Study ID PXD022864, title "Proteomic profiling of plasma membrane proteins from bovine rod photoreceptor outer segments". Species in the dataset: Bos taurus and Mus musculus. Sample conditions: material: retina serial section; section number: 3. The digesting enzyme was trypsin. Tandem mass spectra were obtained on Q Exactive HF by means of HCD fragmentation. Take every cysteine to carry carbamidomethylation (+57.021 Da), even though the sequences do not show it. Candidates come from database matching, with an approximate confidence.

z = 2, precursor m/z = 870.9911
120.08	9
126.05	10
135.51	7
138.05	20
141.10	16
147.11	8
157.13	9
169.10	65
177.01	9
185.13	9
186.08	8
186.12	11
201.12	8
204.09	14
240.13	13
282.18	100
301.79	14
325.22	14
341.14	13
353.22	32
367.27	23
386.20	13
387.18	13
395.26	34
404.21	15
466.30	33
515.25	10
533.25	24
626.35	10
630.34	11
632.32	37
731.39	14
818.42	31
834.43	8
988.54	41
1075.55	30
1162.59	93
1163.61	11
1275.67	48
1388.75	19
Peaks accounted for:
141.10 int(AP-CO)
147.11 y1
157.13 a2
169.10 int(AP)
185.13 b2
201.12 int(IS)
282.18 b3
325.22 a4
353.22 b4
386.20 y3-H2O
387.18 y3-NH3
395.26 int(PALI)
404.21 y3
466.30 b5
515.25 y4-H2O
533.25 y4
632.32 y5
731.39 y6
818.42 y7
988.54 y9
1075.55 y10
1162.59 y11
1275.67 y12
1388.75 y13
Sequence: IAPALISSGISVVEQEK, 99%
Modifications: none | Elemental formula: C77H133N19O26 | Bond coverage: 13 of 16 | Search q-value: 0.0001 | Species: Mus musculus